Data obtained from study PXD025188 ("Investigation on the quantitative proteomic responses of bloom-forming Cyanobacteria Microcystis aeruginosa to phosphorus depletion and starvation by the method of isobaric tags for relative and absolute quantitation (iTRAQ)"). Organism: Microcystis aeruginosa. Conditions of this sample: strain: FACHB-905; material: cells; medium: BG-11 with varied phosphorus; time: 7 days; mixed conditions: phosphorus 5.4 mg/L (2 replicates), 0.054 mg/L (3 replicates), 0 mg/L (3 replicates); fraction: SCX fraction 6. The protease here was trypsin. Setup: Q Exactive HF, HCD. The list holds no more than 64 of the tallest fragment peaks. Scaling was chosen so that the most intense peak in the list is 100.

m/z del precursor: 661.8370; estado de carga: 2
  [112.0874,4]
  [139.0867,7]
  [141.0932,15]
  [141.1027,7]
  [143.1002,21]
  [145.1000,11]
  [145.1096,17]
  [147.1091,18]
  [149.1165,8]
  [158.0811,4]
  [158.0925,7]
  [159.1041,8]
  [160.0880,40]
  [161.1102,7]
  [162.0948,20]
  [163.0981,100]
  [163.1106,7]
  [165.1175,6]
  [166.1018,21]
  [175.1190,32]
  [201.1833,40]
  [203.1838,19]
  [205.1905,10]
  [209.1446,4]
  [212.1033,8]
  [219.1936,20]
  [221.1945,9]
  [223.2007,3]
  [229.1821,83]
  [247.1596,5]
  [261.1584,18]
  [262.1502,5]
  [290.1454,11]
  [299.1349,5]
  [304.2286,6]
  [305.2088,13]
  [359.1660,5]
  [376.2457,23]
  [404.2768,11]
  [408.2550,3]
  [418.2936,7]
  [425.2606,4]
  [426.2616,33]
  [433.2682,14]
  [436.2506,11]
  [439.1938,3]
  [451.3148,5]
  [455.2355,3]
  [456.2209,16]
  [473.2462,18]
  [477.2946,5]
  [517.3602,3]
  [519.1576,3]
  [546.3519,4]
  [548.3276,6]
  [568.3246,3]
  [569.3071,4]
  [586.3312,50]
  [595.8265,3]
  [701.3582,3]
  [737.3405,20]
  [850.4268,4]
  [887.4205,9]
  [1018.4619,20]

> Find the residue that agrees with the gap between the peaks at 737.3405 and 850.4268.
Between the peaks lies a gap of 113.0863, matching leucine or isoleucine (L/I), for which the residue mass is 113.0841.

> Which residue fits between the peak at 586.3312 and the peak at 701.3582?
Taking the difference yields 115.0270, in agreement with aspartate (D), residue mass 115.0269.

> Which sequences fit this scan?
[iTRAQ8plex]-MGEDIPNSR [secure, 99%]

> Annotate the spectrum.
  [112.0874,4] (R-17 immonium)
  [139.0867,7] (unassigned)
  [141.0932,15] (unassigned)
  [141.1027,7] (unassigned)
  [143.1002,21] (unassigned)
  [145.1000,11] (unassigned)
  [145.1096,17] (unassigned)
  [147.1091,18] (unassigned)
  [149.1165,8] (unassigned)
  [158.0811,4] (unassigned)
  [158.0925,7] (y1-17)
  [159.1041,8] (unassigned)
  [160.0880,40] (unassigned)
  [161.1102,7] (unassigned)
  [162.0948,20] (unassigned)
  [163.0981,100] (unassigned)
  [163.1106,7] (unassigned)
  [165.1175,6] (unassigned)
  [166.1018,21] (unassigned)
  [175.1190,32] (y1)
  [201.1833,40] (unassigned)
  [203.1838,19] (unassigned)
  [205.1905,10] (unassigned)
  [209.1446,4] (unassigned)
  [212.1033,8] (unassigned)
  [219.1936,20] (unassigned)
  [221.1945,9] (unassigned)
  [223.2007,3] (unassigned)
  [229.1821,83] (unassigned)
  [247.1596,5] (unassigned)
  [261.1584,18] (unassigned)
  [262.1502,5] (y2)
  [290.1454,11] (unassigned)
  [299.1349,5] (internal-PNS)
  [304.2286,6] (unassigned)
  [305.2088,13] (unassigned)
  [359.1660,5] (y3-17)
  [376.2457,23] (unassigned)
  [404.2768,11] (unassigned)
  [408.2550,3] (a1)
  [418.2936,7] (unassigned)
  [425.2606,4] (unassigned)
  [426.2616,33] (unassigned)
  [433.2682,14] (unassigned)
  [436.2506,11] (b1)
  [439.1938,3] (unassigned)
  [451.3148,5] (unassigned)
  [455.2355,3] (y4-18)
  [456.2209,16] (y4-17)
  [473.2462,18] (y4)
  [477.2946,5] (unassigned)
  [517.3602,3] (unassigned)
  [519.1576,3] (unassigned)
  [546.3519,4] (unassigned)
  [548.3276,6] (unassigned)
  [568.3246,3] (y5-18)
  [569.3071,4] (y5-17)
  [586.3312,50] (y5)
  [595.8265,3] (unassigned)
  [701.3582,3] (y6)
  [737.3405,20] (b4)
  [850.4268,4] (b5)
  [887.4205,9] (y8)
  [1018.4619,20] (unassigned)

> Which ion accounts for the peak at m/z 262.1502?
That peak, m/z 262.1502, is y2: the last 2 residues (SR), charge 1+.

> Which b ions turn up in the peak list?
b1, b4 and b5.

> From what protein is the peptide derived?
Acetyl-coenzyme A synthetase (acsA, B0JJ36), residues 374 to 382.

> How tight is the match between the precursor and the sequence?
The calculated m/z equals 661.8374; accordingly, the error equals -0.6 ppm.